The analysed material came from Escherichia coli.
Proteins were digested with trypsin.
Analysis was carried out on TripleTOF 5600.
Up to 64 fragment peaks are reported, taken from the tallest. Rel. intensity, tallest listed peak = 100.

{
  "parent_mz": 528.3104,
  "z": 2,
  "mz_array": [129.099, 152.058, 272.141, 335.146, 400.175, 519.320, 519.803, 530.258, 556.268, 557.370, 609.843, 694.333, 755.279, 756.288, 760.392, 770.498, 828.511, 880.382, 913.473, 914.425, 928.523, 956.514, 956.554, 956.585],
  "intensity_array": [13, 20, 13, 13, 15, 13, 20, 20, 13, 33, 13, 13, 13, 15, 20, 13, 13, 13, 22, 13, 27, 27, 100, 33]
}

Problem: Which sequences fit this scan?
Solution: [+28.0313]-AGENVGVLLR
Certainty: fairly high
Other possibilities: nothing close

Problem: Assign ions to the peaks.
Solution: 956.554 is y9 | 557.370 is y5 | 519.803 is parent-NH3²⁺ | 400.175 is b4 | 129.099 is a2 | 556.268 is b6 | 770.498 is y7

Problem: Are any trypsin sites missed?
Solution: None present.

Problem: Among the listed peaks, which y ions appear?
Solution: y5, y7 and y9.

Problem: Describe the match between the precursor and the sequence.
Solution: Error -6.9 ppm vs. calculated m/z 528.3140.

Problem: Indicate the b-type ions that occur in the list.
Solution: b4 and b6.